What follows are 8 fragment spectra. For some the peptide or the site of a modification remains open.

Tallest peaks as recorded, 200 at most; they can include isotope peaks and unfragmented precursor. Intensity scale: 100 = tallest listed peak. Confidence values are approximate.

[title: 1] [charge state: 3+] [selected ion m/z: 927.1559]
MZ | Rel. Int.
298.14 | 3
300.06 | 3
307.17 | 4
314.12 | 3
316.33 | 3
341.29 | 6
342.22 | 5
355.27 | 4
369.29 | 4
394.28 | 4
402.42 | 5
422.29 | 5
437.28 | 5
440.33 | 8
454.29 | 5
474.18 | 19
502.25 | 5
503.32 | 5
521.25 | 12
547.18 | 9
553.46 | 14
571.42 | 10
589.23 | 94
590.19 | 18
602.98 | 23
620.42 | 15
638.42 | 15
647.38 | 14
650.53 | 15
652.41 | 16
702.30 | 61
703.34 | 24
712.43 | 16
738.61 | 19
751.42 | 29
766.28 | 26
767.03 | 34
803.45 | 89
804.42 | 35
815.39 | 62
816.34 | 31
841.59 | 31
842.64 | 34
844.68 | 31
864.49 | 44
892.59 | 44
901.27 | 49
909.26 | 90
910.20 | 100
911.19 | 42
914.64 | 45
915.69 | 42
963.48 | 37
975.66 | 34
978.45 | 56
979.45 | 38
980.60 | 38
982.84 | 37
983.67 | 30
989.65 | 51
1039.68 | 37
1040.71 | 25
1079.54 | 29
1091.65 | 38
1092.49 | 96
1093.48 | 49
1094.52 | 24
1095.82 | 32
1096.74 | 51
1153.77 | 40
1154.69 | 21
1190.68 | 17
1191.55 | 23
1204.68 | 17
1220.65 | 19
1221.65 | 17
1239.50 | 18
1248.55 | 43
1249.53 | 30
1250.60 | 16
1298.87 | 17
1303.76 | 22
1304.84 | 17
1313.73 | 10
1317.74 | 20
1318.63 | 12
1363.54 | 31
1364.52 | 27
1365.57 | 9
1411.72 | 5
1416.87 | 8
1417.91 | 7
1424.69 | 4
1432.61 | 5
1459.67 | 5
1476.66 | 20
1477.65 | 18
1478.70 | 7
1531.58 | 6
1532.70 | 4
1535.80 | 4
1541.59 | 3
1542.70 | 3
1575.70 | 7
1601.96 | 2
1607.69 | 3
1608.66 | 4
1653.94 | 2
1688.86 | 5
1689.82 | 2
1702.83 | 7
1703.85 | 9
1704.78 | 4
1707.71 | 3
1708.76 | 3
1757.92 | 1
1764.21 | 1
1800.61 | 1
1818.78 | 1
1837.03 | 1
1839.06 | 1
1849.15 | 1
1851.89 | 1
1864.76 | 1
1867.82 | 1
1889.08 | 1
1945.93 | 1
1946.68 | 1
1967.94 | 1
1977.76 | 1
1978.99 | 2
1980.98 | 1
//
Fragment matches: y2 at 314.12, y3 at 474.18, y4 at 589.23, y5 at 702.30, y6 at 815.39, y7 at 978.45, y8 at 1092.49, y9 at 1191.55, y10 at 1248.55, y11 at 1363.54, y12 at 1476.66, y13 at 1575.70, y14 at 1688.86, y15++ at 909.26, y18++ at 1079.54, b3 at 307.17, b4 at 394.28, b7 at 751.42, b8 at 864.49, b9 at 963.48, b10 at 1091.65, b11 at 1204.68, b11++ at 602.98, b12 at 1303.76, b12++ at 652.41, b13 at 1416.87, b14++ at 766.28, b16++ at 844.68, b17++ at 901.27, b18++ at 982.84, b19++ at 1039.68, b21++ at 1153.77, y12-NH3 at 1459.67, b17-H2O++ at 892.59, y4 M+1 at 590.19, y5 M+1 at 703.34, y6 M+1 at 816.34, y7 M+1 at 979.45, y8 M+1 at 1093.48, y10 M+1 at 1249.53, b12 M+1 at 1304.84, y11 M+1 at 1364.52, b13 M+1 at 1417.91, y12 M+1 at 1477.65, y14 M+1 at 1689.82
Suggested sequence: LGK[Label:13C(6)15N(2)]SEVELVQLVIDGVNYLIDC[Carbamidomethyl]ER[Label:13C(6)15N(4)]
Chance of being right: 90%
Formula: C109[13C]12H201N25[15N]6O40S; Precursor mass error: -4.8 ppm; Neutral mass: 2778.446 Da; Order taken from the database: L1-K3, E5-V6, E23-R24

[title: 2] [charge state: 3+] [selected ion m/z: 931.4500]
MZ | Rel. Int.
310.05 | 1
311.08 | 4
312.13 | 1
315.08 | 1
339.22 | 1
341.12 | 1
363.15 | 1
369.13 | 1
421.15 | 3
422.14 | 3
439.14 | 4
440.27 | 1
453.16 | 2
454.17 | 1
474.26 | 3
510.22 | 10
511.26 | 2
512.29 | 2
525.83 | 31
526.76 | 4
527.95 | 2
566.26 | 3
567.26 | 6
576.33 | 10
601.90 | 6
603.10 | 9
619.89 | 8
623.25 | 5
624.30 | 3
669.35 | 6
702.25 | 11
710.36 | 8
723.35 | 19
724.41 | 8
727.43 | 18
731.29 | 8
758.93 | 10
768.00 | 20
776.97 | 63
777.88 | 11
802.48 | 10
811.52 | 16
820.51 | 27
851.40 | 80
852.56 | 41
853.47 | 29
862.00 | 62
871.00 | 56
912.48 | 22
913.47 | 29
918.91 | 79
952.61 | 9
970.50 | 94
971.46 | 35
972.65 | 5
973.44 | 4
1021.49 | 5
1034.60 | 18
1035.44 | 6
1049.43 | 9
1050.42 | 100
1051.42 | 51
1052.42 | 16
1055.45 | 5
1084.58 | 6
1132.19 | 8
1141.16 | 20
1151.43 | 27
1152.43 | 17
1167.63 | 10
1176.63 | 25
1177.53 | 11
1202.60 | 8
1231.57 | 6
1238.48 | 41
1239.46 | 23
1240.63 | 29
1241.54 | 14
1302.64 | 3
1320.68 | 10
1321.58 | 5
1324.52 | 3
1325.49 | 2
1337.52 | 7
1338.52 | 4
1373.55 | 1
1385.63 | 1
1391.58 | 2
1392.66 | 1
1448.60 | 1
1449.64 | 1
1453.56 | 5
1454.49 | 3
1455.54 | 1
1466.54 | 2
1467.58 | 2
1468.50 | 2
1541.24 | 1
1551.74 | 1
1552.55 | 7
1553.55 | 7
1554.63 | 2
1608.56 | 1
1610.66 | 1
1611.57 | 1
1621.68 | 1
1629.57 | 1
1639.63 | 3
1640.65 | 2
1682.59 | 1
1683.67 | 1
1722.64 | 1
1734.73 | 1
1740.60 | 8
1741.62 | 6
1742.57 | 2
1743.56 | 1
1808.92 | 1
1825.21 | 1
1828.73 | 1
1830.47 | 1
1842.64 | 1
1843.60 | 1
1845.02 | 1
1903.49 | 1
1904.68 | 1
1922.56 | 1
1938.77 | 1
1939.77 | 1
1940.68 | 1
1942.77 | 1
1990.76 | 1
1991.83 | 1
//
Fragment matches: b7 at 723.35, b8 at 851.40, b12 at 1324.52, b13 at 1453.56, b13++ at 727.43, b14 at 1552.55, b14++ at 776.97, b15 at 1639.63, b15++ at 820.51, b16 at 1740.60, b16++ at 871.00, b20++ at 1084.58, b21++ at 1141.16, b22++ at 1176.63, b24++ at 1320.68, y9-H2O at 1034.60, b14-H2O++ at 768.00, b15-H2O++ at 811.52, b16-H2O++ at 862.00, b21-H2O++ at 1132.19, b23-H2O++ at 1231.57, b22-H2O++ or a11 at 1167.63, y11 or b23++ at 1240.63, b7 M+1 at 724.41, b8 M+1 at 852.56, b12 M+1 at 1325.49, b13 M+1 at 1454.49, b14 M+1 at 1553.55, b15 M+1 at 1640.65, b16 M+1 at 1741.62
Suggested sequence: R[Label:13C(6)]ISSSSVQPC[Carbamidomethyl]SEEVSTPQDSLAQC[Carbamidomethyl]K[Label:13C(6)]
Chance of being right: 99%
Formula: C99[13C]12H186N34O45S2; Precursor mass error: +4.5 ppm; Neutral mass: 2791.328 Da; Order taken from the database: R1-V7, P9-E12, P17-S20, Q23-C24

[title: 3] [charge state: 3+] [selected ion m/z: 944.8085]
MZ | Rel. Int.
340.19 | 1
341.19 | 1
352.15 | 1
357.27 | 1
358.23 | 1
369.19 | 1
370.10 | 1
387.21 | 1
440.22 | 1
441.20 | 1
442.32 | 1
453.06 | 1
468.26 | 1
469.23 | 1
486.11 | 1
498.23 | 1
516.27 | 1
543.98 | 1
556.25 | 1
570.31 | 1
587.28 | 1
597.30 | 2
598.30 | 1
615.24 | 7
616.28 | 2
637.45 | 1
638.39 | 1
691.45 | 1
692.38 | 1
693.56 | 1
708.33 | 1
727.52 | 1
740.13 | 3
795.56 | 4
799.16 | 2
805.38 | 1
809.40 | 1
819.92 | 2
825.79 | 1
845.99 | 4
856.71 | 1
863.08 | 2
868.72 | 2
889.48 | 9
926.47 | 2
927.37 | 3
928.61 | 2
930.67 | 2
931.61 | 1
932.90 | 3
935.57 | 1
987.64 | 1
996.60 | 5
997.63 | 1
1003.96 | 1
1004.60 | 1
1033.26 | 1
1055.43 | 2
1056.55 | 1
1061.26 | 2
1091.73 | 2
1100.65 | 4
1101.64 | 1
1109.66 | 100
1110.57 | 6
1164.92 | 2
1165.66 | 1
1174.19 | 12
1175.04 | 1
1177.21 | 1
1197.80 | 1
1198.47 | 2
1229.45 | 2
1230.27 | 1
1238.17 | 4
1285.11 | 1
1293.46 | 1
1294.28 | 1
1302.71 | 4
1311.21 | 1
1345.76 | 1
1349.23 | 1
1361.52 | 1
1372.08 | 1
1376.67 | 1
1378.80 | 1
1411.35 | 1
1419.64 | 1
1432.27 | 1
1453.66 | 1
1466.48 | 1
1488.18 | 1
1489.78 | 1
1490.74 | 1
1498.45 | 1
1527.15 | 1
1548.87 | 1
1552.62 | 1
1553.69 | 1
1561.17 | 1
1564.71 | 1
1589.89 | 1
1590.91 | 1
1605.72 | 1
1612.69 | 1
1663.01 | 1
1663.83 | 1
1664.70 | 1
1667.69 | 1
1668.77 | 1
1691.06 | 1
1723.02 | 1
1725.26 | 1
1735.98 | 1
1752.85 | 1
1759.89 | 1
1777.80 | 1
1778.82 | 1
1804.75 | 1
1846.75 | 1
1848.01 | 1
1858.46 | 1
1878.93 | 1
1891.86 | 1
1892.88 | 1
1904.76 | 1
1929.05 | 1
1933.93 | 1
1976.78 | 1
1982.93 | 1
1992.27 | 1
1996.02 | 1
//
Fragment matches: y14++ at 795.56, y15++ at 845.99, y16++ at 889.48, y18++ at 996.60, y20++ at 1109.66, y20+++ at 740.13, y21++ at 1174.19, y22++ at 1238.17, b5 at 615.24, y20-H2O++ at 1100.65, y22-H2O+++ at 819.92, a8 at 926.47, b5 M+1 at 616.28
Suggested sequence: VEEQEPELTSTPNFVVEVIK[Label:13C(6)15N(2)]NDDGK[Label:13C(6)15N(2)]
Chance of being right: 90%
Formula: C110[13C]12H194N26[15N]4O46; Precursor mass error: -0.4 ppm; Neutral mass: 2831.404 Da; Order taken from the database: V1-E3, P6-E7, L8-T9, P12-K25

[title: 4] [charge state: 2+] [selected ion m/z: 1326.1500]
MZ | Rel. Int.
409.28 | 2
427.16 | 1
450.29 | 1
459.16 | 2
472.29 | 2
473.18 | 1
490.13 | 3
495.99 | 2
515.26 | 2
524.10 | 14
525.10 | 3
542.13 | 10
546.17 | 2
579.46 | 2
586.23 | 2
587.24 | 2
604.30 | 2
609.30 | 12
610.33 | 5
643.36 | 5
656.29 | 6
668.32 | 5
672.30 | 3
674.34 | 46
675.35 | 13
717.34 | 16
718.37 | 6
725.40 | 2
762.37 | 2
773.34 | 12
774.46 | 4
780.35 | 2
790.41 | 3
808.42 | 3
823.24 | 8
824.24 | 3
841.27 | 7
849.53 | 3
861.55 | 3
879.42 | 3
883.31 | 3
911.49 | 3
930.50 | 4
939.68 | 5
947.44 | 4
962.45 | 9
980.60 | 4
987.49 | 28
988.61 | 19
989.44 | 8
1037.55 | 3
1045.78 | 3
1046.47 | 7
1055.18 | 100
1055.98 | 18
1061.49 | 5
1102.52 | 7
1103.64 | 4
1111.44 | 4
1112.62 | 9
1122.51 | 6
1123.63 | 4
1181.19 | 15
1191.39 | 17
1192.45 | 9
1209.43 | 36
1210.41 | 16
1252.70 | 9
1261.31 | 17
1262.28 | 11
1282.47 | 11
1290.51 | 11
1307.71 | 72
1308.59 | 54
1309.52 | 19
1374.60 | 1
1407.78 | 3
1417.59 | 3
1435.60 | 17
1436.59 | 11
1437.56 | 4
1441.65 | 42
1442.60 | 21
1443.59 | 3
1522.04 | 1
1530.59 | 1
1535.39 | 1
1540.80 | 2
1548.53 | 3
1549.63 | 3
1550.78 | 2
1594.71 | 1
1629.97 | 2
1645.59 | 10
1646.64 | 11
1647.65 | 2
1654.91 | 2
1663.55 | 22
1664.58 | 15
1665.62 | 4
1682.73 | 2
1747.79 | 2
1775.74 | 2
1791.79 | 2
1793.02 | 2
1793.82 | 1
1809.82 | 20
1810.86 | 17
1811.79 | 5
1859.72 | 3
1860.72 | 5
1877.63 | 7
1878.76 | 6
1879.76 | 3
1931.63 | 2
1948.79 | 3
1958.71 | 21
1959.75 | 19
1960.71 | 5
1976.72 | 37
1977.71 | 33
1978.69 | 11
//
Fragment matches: y6 at 674.34, y7 at 773.34, y9 at 987.49, y10 at 1102.52, y13 at 1441.65, y16 at 1809.82, y19++ at 1055.18, y20++ at 1112.62, y21++ at 1181.19, y22++ at 1261.31, b4 at 542.13, b7 at 841.27, b10 at 1209.43, b12 at 1435.60, b13 at 1548.53, b14 at 1663.55, b16 at 1877.63, b17 at 1976.72, y6-H2O at 656.29, b4-H2O at 524.10, b7-H2O at 823.24, b10-H2O at 1191.39, b12-H2O at 1417.59, b13-H2O at 1530.59, b14-H2O at 1645.59, b16-H2O at 1859.72, b16-NH3 at 1860.72, b17-H2O at 1958.71, b4-H2O M+1 at 525.10, y6 M+1 at 675.35, y7 M+1 at 774.46, b7-H2O M+1 at 824.24, y9 M+1 at 988.61, y10 M+1 at 1103.64, b10 M+1 at 1210.41, b12 M+1 at 1436.59, y13 M+1 at 1442.60, b13 M+1 at 1549.63, b14 M+1 at 1664.58, y16 M+1 at 1810.86, b16 M+1 at 1878.76, b17-H2O M+1 at 1959.75, b17 M+1 at 1977.71
Suggested sequence: EC[Carbamidomethyl]HDPSDRLVPELDTIVPLESTK isolated at M+1
Chance of being right: 90%
Formula: C113H184N30O41S; Neutral mass: 2650.285 Da (M+1 peak); Order taken from the database: P5-D7, R8-V10, P11-E12, T15-I16, P18-K23

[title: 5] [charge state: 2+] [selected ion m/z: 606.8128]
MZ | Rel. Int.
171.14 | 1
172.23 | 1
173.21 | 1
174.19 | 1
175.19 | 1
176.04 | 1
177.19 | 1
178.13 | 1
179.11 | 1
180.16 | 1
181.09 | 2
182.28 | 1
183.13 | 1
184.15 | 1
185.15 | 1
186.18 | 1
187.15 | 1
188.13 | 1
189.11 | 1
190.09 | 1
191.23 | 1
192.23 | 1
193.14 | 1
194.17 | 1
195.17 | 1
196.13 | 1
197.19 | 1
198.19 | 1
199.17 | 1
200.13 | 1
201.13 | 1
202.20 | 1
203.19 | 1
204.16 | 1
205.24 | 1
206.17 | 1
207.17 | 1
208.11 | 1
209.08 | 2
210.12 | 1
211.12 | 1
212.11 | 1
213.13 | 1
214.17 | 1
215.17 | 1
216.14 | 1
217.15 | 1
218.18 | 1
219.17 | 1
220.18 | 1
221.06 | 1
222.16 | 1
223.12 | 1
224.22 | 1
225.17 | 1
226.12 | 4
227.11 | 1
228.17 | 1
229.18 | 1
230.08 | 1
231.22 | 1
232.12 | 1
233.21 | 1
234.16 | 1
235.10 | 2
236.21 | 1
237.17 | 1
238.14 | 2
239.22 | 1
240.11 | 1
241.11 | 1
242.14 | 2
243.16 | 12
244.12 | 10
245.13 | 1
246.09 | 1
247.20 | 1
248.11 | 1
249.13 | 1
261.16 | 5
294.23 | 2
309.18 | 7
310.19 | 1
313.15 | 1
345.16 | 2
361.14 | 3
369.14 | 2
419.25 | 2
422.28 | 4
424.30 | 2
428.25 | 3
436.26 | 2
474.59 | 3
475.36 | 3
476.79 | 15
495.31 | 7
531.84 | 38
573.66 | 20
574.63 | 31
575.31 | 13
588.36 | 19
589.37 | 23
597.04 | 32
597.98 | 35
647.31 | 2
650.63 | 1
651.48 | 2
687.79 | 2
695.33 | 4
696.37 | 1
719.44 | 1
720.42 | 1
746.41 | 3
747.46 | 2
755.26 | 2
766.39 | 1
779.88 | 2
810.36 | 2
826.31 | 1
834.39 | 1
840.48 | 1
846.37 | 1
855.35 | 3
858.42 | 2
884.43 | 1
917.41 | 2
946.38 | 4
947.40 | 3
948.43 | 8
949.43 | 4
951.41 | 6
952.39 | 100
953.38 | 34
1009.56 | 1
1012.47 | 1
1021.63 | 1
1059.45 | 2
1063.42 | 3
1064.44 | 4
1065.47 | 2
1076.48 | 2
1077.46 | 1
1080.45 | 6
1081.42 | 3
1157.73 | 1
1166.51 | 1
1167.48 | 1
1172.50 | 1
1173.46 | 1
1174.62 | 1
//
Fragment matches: y3 at 309.18, y4 at 495.31, y6 at 695.33, y7 at 855.35, y7++ at 428.25, y8 at 952.39, y8++ at 476.79, y9 at 1080.45, b2 at 261.16, y9-NH3 at 1063.42, y9-H2O++ at 531.84, b2-H2O at 243.16, parent-H2O++ at 597.98, y6 M+1 at 696.37, y8 M+1 at 953.38, y9 M+1 at 1081.42
Suggested sequence: K[Label:2H(4)]QPC[Carbamidomethyl]EAWAGR[Label:13C(6)]
Chance of being right: 99%
Formula: C45[13C]6H75[2H]4N17O15S; Precursor mass error: -0.3 ppm; Neutral mass: 1211.611 Da; Order taken from the database: E5-A6, A8-R10

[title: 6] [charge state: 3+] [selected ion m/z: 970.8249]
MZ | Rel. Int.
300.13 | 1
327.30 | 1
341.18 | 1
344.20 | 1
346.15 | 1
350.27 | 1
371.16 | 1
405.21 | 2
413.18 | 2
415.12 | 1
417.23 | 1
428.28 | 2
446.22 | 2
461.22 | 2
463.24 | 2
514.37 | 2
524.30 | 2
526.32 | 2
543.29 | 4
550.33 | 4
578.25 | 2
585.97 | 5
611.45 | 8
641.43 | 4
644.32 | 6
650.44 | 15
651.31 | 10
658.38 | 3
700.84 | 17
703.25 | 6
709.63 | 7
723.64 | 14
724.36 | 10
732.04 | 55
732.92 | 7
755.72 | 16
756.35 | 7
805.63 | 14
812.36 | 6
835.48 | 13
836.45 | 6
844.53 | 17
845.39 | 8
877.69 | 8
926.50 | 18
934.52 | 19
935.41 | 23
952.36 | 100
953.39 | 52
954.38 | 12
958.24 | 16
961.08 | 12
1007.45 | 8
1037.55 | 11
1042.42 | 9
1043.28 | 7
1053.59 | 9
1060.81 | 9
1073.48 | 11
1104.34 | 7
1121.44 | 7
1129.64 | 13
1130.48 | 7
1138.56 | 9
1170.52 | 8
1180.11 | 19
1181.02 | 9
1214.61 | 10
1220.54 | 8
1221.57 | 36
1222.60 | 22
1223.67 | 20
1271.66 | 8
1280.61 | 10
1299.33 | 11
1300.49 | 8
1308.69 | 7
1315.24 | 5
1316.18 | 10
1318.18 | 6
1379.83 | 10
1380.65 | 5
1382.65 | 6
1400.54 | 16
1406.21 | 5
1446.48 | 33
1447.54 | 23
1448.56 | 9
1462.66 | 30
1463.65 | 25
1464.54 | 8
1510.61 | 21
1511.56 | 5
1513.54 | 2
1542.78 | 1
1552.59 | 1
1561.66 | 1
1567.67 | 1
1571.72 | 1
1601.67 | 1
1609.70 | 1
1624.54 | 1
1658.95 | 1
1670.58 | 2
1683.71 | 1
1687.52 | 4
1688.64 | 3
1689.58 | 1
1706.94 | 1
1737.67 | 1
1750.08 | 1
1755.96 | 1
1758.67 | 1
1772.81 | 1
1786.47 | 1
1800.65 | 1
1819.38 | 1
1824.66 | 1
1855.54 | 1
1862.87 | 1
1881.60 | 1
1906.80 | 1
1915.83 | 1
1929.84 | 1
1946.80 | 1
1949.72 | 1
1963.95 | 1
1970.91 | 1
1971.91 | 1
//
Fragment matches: y18++ at 935.41, b9 at 1042.42, b10 at 1170.52, b10++ at 585.97, b11++ at 650.44, b12 at 1446.48, b15++ at 844.53, b20++ at 1073.48, b21++ at 1129.64, b22++ at 1180.11, b24++ at 1280.61, b26++ at 1379.83, b15-H2O++ at 835.48, b23-H2O++ at 1214.61, b19++ or y10-H2O at 1037.55, b9 M+1 at 1043.28, b12 M+1 at 1447.54
Suggested sequence: TLEEGHDFIQEFPGSPAFAALTSIAQK[Label:13C(6)]
Chance of being right: 80%
Neutral mass: 2909.453 Da

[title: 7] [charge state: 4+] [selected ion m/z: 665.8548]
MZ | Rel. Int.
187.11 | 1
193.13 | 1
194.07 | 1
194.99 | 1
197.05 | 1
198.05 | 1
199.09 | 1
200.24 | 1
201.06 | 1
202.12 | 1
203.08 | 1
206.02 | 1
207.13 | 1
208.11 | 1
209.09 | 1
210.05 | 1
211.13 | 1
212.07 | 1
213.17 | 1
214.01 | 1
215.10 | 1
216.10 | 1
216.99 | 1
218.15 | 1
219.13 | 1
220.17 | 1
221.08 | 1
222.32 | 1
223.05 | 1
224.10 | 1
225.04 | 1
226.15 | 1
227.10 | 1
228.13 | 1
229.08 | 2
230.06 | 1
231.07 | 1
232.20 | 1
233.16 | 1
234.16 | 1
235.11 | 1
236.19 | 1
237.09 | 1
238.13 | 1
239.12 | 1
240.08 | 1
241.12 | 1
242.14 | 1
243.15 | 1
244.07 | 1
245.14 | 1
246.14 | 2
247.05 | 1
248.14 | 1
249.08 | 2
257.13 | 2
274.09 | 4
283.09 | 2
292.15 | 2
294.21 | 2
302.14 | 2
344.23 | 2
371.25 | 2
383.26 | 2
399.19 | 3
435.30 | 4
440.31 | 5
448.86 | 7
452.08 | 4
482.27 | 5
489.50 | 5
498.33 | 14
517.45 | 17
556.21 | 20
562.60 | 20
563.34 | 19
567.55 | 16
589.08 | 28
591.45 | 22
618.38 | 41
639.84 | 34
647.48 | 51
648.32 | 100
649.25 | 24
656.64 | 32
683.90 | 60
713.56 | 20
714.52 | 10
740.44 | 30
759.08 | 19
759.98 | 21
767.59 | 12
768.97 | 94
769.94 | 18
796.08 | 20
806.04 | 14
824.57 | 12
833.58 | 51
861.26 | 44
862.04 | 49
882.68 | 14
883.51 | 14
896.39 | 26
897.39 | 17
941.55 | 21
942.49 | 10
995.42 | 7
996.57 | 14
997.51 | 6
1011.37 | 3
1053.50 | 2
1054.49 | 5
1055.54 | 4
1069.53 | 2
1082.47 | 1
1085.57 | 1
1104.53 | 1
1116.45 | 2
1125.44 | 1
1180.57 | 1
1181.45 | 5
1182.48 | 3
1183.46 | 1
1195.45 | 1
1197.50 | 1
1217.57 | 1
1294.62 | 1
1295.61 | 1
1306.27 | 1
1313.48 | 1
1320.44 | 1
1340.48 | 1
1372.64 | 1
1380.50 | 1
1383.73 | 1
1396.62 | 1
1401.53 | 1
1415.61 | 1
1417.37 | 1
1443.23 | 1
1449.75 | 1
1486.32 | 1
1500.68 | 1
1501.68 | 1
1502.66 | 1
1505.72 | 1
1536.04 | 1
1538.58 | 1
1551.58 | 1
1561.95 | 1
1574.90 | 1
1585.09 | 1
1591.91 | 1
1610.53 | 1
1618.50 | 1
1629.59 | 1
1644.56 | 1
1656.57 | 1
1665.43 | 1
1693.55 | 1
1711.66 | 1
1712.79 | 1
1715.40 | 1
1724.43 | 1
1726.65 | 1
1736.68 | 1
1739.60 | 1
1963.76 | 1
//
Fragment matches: y10++ at 563.34, y12++ at 648.32, y16+++ at 589.08, b7 at 896.39, b7++ at 448.86, b8++ at 517.45, b6-NH3 at 713.56, y12-NH3++ or y12-H2O++ at 639.84, y8 or y16++ at 882.68, b6-NH3 M+1 at 714.52, b7 M+1 at 897.39
Suggested sequence: LFGEK[Label:13C(6)15N(2)]FR[Label:13C(6)15N(4)]HFNALGGWGELQNSVK[Label:13C(6)15N(2)]
Chance of being right: 65%
Neutral mass: 2659.390 Da

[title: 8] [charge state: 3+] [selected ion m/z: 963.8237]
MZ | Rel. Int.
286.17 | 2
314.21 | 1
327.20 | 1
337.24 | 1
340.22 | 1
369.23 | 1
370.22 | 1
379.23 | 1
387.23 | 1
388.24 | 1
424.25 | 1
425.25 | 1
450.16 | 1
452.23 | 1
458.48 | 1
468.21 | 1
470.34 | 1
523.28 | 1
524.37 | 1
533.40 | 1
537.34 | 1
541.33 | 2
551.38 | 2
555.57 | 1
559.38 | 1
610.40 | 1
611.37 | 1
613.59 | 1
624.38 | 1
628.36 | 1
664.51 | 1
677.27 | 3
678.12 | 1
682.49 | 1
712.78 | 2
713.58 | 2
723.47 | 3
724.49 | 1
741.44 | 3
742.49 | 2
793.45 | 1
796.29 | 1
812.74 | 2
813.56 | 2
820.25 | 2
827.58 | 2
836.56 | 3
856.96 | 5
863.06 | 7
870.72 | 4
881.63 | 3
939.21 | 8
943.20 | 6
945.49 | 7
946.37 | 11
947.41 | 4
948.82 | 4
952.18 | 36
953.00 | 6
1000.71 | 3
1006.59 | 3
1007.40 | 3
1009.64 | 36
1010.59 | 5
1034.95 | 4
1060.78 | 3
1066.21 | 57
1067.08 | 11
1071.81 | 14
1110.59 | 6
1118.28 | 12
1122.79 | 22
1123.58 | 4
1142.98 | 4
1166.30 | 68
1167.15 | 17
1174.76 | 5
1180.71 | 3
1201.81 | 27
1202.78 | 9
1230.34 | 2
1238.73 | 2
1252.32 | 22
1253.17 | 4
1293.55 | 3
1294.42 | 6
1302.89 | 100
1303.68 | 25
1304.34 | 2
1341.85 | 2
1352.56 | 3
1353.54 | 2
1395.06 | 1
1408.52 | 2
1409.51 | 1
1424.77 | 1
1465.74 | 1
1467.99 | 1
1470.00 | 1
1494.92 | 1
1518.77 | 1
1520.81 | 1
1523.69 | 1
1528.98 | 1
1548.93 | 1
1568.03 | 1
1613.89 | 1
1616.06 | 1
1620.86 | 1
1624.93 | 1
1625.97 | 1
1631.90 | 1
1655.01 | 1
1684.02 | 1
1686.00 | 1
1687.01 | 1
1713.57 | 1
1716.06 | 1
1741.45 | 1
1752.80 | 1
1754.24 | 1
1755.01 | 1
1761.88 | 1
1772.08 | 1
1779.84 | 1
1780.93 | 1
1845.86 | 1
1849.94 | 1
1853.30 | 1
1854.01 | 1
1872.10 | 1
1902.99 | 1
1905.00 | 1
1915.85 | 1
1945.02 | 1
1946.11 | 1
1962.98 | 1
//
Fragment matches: y7 at 827.58, y9 at 1110.59, y12++ at 677.27, y13++ at 712.78, y16++ at 870.72, y17++ at 952.18, y18++ at 1009.64, y19++ at 1066.21, y20++ at 1122.79, y21++ at 1166.30, y22++ at 1201.81, y23++ at 1252.32, y24++ at 1302.89, b20++ at 1060.78, y17-H2O++ at 943.20, y18-H2O++ at 1000.71, b5-H2O at 541.33, b7-H2O at 741.44, b17-H2O++ at 881.63, b7-H2O M+1 at 742.49
Suggested sequence: WVTTASLLDYDTVAGADK[Label:13C(6)15N(2)]FGNIC[Carbamidomethyl]VVR[Label:13C(6)15N(4)]
Chance of being right: 99%
Formula: C116[13C]12H199N27[15N]6O40S; Precursor mass error: -0.2 ppm; Neutral mass: 2888.449 Da; Order taken from the database: W1-V2, D11-V13, G15-D17, K18-F19, N21-R26

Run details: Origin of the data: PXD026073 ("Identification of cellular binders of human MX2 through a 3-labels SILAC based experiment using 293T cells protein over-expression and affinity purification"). The biological material was derived from Homo sapiens. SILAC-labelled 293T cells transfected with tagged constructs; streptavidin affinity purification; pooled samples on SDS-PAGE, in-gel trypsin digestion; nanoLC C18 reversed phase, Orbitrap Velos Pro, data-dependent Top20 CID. Protease used: trypsin. MS/MS acquired on LTQ Orbitrap Velos. MS2 resolution: low (0.5 m/z tolerance).